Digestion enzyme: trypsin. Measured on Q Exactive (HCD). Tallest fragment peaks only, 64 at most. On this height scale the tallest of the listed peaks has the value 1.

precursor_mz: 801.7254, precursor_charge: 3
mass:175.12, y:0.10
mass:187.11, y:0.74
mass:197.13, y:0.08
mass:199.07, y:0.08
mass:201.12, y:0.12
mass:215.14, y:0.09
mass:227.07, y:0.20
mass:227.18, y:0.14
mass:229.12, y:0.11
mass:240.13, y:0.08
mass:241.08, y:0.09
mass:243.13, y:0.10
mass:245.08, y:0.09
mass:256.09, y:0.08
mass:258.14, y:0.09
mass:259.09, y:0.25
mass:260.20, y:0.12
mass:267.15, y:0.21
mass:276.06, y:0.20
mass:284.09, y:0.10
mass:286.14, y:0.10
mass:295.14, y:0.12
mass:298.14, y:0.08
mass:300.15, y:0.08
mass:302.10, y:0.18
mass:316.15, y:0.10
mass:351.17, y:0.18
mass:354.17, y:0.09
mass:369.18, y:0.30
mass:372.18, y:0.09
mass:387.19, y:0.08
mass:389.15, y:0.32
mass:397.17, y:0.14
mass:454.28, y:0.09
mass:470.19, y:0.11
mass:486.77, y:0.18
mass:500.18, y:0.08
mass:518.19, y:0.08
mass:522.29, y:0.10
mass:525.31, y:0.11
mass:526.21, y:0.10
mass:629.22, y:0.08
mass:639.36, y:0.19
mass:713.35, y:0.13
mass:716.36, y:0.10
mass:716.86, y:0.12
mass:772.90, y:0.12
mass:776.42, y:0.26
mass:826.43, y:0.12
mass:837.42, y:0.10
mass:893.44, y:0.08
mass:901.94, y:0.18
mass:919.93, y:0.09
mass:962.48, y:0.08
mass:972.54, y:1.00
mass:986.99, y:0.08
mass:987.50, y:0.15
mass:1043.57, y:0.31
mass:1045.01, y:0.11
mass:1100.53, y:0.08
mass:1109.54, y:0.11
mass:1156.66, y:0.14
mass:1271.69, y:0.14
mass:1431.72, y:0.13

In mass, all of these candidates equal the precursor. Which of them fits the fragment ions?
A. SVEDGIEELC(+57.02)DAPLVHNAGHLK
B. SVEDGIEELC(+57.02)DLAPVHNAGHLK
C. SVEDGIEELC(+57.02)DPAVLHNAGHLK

B
Matched b and y ion counts: 15 for A, 19 for B and 15 for C.

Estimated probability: 0.99
Fragment matches:
y9	972.54
b2	187.11
int. LC(+57.02)D	389.15
y10	1043.57
y7	776.42
int. EE	259.09
int. ED-H2O	227.07
int. C(+57.02)D	276.06
y6	639.36
int. EDG	302.10
y9++	486.77
y16++	901.94
y18++ M+1	987.50
y12	1271.69
y11	1156.66
y13	1431.72
y14++	772.90
int. VE-CO	201.12
y2	260.20
y13++ M+1	716.86
y5	525.31
int. VE	229.12
b5-H2O	470.19
int. EDG-H2O	284.09
y13++	716.36
b3	316.15
y15++	837.42
y10++	522.29
int. IE	243.13
int. DGI	286.14
int. IE-CO	215.14
int. IEE-H2O	354.17
int. EE-H2O	241.08
y4	454.28
int. IEE	372.18
int. ED	245.08
int. PV	197.13
b3-H2O	298.14
y18++	986.99
int. ELC(+57.02)D	518.19
int. GIE	300.15